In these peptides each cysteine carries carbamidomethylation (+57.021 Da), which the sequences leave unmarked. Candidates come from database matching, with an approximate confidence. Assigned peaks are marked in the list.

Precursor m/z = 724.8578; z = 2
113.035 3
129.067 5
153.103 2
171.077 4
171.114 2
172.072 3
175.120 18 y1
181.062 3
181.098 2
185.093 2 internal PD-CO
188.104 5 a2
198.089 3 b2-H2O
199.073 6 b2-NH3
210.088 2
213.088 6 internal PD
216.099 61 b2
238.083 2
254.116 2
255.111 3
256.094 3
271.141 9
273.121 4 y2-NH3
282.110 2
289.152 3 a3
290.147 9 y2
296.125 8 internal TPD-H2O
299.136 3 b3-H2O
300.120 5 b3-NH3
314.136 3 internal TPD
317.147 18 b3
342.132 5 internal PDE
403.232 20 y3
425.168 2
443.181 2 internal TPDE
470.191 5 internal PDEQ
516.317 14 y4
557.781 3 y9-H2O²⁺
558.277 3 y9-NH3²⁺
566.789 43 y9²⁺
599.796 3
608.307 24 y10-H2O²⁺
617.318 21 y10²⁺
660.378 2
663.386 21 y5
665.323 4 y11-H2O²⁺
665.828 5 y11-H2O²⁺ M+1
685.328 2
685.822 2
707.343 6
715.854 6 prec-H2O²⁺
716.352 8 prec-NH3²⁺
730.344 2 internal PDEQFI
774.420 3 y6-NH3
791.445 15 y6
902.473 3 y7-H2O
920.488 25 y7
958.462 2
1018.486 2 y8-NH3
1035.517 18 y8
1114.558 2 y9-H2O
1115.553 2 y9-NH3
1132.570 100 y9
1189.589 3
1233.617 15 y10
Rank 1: TNTPDEQFILDR - 99%
Mods: none; Calculated monoisotopic mass: 1447.6943 Da; Precursor error: +4.6 ppm; Protein: Peroxisomal sarcosine oxidase (PIPOX, Q9P0Z9); Location: 322-333; Observed mass: 1447.701 Da; Order not fixed by the main ion series: T1-N2

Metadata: Material from Homo sapiens was analysed. Note that fragmentation was by HCD.